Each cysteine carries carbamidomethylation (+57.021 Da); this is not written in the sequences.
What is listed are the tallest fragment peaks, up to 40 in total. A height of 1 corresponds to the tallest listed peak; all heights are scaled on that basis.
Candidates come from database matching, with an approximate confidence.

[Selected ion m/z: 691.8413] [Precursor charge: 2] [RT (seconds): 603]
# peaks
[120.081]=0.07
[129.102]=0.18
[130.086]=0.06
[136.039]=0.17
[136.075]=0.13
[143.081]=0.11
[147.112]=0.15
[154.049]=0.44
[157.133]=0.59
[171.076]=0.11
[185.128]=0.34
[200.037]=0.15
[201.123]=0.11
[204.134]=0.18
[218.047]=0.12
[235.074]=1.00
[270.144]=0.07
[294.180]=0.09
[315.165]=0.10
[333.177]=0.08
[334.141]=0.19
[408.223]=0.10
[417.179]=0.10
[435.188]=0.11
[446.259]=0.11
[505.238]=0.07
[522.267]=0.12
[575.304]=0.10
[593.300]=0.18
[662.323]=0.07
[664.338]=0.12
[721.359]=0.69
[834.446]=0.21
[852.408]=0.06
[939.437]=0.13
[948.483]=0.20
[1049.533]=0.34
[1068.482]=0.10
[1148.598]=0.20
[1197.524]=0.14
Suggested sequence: SM(+15.99)VTNLGAANNFK
Estimated probability: 0.99
Runners-up: n/a
Modifications: oxidation on M2 | Calculated mass: 1381.6660 Da | Bond coverage: 11 of 12 | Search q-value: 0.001 | Protein match: Adenosine kinase (adk, Q54MB5) | Protein positions: 128-140 | Organism: Dictyostelium discoideum
Peak annotations:
y1	147.112
y2	294.180
y3	408.223
y4	522.267
y5	593.300
y6	664.338
y7	721.359
y8	834.446
y9	948.483
y10	1049.533
y11	1148.598
b2	235.074
b3	334.141
b4	435.188
y1-H2O	129.102
y1-NH3	130.086
y4-NH3	505.238
b2-CH4SO	171.076
b3-CH4SO	270.144
b4-H2O	417.179
internal AA	143.081
internal VT	201.123
internal VTN	315.165
Imm-F	120.081

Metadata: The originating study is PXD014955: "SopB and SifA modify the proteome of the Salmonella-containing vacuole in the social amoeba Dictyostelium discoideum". Species listed for the study: Dictyostelium discoideum and Salmonella enterica subsp. enterica serovar Typhimurium str. 14028S. Digest: trypsin. Fragmentation by HCD; spectra measured on Q Exactive.